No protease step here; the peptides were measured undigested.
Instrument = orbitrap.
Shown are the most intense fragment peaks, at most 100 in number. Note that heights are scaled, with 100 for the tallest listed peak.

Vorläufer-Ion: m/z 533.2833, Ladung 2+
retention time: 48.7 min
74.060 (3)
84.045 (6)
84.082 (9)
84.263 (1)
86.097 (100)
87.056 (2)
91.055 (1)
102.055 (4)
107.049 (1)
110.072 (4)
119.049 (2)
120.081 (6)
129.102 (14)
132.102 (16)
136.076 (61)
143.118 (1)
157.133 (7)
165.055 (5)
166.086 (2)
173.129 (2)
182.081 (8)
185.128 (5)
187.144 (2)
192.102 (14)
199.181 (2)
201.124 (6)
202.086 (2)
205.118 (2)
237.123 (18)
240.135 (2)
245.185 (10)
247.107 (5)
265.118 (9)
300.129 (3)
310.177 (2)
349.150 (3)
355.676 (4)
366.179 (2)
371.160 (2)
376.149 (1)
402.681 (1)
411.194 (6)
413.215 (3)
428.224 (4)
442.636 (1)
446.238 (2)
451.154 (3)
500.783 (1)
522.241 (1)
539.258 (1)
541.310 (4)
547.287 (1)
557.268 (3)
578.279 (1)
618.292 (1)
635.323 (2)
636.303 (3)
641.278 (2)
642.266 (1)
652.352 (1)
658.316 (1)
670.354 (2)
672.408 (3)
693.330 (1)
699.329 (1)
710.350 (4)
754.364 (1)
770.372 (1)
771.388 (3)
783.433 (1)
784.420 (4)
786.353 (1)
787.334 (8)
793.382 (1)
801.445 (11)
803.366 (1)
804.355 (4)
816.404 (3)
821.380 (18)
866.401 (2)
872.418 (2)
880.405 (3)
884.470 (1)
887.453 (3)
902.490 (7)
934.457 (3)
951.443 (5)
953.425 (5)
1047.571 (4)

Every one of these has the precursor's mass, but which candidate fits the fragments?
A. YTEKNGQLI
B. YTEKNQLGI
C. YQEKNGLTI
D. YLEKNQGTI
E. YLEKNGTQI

A (YTEKNGQLI). Totals of matched b and y ions: 11 for A, 7 for B, 3 for C, 3 for D and 3 for E.

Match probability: 0.99
Assignments: 132.102 = y1, 245.185 = y2, 672.408 = y6, 801.445 = y7, 902.490 = y8, 265.118 = b2, 636.303 = b5, 693.330 = b6, 821.380 = b7, 411.194 = b7^2, 934.457 = b8, 783.433 = y7-18, 784.420 = y7-17, 884.470 = y8-18, 247.107 = b2-18, 376.149 = b3-18, 618.292 = b5-18, 803.366 = b7-18, 804.355 = b7-17, 402.681 = b7-17^2, 237.123 = a2, 793.382 = a7, 300.129 = internal NGQ, 413.215 = internal NGQL, 428.224 = internal KNGQ, 74.060 = immonium T, 84.045 = immonium E-18, 84.082 = immonium K-17, 86.097 = immonium L/I, 87.056 = immonium N, 102.055 = immonium E, 136.076 = immonium Y